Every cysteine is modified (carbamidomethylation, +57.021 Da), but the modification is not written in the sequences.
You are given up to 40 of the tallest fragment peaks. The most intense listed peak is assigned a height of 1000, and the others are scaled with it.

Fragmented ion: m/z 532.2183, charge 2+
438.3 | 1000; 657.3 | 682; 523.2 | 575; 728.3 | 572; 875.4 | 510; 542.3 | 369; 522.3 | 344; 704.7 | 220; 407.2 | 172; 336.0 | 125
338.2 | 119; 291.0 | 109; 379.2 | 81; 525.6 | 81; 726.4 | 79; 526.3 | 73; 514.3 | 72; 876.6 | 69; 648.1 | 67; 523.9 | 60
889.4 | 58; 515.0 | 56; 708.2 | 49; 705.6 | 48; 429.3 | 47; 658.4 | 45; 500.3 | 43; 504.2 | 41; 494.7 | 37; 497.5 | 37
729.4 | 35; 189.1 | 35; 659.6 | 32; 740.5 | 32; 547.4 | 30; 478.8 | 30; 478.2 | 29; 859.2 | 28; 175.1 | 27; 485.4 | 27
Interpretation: GMFADGM[Oxidation]YR (0.99)
Cleavages seen: 7 of 8 | Source protein: Reflectin-like protein B1 (D3UA45) | Protein positions: 125-133 | Neutral mass: 1062.422 Da
Matched peaks: 438.3 = y7^2; 657.3 = y5; 523.2 = parent-H2O^2; 728.3 = y6; 875.4 = y7; 542.3 = y4; 522.3 = b5; 407.2 = b4; 336.0 = b3; 338.2 = y2; 379.2 = a4; 726.4 = b7; 876.6 = y7 M+1; 889.4 = b8; 708.2 = b7-H2O; 658.4 = y5 M+1; 504.2 = b5-H2O; 729.4 = y6 M+1; 189.1 = b2; 175.1 = y1; 485.4 = y3

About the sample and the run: The sample originates from Doryteuthis pealeii. Conditions of this sample: extract: SDS-PAGE in-gel tryptic digest. Digestion protease: trypsin. Tandem mass spectra were obtained on LTQ Orbitrap by means of CID fragmentation. Low-resolution MS/MS; allow 0.5 m/z on fragment masses.